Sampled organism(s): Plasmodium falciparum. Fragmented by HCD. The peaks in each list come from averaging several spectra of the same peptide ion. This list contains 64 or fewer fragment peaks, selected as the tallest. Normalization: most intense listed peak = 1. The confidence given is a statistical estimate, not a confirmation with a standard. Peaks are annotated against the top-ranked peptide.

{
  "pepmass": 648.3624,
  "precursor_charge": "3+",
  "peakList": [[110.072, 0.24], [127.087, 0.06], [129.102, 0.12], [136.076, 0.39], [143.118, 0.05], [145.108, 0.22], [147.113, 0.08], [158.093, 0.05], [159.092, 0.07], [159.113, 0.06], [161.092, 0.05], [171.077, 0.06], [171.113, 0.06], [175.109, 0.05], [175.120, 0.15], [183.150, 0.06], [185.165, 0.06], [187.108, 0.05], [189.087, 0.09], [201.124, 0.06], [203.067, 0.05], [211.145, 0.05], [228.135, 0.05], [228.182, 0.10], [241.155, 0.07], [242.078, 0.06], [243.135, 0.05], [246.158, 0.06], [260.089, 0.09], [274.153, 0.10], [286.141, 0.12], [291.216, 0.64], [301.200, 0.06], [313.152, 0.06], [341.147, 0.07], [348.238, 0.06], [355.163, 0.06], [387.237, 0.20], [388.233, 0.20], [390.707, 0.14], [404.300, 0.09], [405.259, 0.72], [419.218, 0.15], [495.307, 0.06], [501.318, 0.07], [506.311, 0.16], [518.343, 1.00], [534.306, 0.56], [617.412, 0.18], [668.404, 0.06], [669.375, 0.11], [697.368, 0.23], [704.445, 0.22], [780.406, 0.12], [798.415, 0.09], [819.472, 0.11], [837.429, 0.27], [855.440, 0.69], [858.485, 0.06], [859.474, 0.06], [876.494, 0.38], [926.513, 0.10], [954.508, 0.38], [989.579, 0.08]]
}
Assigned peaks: Imm-Y (136.076), internal-IG-CO (143.118), intact tag (145.108), internal-SV-CO (159.113), internal-IG (171.113), internal-SV (187.108), internal-DS (203.067), internal-LN (228.135), internal-GDS-H2O (242.078), a1+ (246.158), internal-GDS (260.089), b1+ (274.153), internal-IGD (286.141), y1+ (291.216), b2+ (387.237), y2-NH3+ (388.233), y2+ (405.259), y3-NH3+ (501.318), a3+ (506.311), y3+ (518.343), b3+ (534.306), y4+ (617.412), a4+ (669.375), b4+ (697.368), y5+ (704.445), b5-H2O+ (780.406), b5+ (798.415), y6+ (819.472), b6-H2O+ (837.429), b6+ (855.440), y7-H2O+ (858.485), y7-NH3+ (859.474), y7+ (876.494), a7+ (926.513), b7+ (954.508), y8+ (989.579)
Ranked matches: {"(+144.10)-ELFYTGVIGDSVLNK(+144.10)": 0.99}
Calculated mass: 1942.0655 Da | Explained intensity: 78% | Stretches of unproven order: none